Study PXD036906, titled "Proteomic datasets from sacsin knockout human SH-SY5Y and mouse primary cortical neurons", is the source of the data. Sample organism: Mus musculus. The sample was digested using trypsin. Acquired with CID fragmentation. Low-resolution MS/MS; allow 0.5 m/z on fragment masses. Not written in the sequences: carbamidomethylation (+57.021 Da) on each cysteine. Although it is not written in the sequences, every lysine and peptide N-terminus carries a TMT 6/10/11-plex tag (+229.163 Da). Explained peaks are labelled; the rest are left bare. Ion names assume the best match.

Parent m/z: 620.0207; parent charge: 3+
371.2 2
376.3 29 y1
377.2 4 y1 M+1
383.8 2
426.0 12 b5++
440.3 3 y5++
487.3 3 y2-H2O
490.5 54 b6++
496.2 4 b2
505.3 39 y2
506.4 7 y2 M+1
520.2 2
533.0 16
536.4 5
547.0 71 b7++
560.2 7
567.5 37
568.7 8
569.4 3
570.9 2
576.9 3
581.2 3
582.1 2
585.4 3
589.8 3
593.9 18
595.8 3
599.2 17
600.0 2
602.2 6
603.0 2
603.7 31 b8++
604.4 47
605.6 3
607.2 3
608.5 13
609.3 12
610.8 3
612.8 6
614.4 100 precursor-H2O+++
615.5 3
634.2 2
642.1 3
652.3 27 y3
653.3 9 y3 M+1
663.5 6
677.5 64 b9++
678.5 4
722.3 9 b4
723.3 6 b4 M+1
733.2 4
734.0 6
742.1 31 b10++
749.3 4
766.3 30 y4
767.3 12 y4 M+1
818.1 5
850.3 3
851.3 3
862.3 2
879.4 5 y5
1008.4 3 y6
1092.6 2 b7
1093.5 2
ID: EHLIQELNFEK, probability 99%
Modifications: only the fixed ones; Molecular formula: C79[13C]8H138N18[15N]2O24; From protein: RB1-inducible coiled-coil protein 1 (Rb1cc1, Q9ESK9); Residues: 1224-1234; Taxon: Mus musculus; Neutral mass: 1857.040 Da; Residues the ladder does not order: E1-H2